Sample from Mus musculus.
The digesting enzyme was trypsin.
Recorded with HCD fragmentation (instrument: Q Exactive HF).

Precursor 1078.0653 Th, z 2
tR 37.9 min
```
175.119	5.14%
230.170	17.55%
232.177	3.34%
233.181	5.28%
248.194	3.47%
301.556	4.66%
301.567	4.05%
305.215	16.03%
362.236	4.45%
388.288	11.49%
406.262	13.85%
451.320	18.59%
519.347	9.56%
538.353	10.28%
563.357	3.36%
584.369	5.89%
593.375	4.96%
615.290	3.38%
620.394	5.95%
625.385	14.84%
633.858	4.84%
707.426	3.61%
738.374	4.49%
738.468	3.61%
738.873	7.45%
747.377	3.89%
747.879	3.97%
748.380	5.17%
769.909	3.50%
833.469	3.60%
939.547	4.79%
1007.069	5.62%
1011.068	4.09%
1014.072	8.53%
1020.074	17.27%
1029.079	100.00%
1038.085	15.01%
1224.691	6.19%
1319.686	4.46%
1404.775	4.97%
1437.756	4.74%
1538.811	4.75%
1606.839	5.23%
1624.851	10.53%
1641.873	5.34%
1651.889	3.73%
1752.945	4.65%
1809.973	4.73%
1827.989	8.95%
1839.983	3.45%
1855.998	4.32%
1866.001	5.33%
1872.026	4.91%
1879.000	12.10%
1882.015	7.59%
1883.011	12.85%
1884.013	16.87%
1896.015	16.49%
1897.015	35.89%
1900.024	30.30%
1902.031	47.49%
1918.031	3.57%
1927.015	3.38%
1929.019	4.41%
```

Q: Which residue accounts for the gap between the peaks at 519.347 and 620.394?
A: Difference 101.047, in line with threonine (T) (residue mass 101.048).

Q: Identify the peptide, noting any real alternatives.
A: [+304.2071]-TLTSGS[+79.9663]RESNISSK[+304.2071]
Confidence: 90%
Could also be: [+304.2071]-TLTS[+79.9663]GSRESNISSK[+304.2071] (prob. 10%)

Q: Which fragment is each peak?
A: 451.320 is y1 | 538.353 is y2 | 625.385 is y3 | 738.468 is y4 | 939.547 is y6 | 1224.691 is y8 | 406.262 is b1 | 519.347 is b2 | 620.394 is b3 | 707.426 is b4 | 1437.756 is y11-98 | 1538.811 is y12-98 | 769.909 is y12-98^2+ | 1651.889 is y13-98 | 833.469 is b6-98 | 1319.686 is b10-98 | 1606.839 is b13-98 | 1029.079 is precursor-98^2+ | 305.215 is whole tag

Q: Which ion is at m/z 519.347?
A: m/z 519.347 is assigned as b2, that is, the first 2 residues (TL), charge 1+.

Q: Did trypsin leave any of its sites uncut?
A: The sequence shows 1: after R7.

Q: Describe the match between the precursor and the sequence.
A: The error is -0.8 ppm relative to the theoretical m/z of 1078.0662.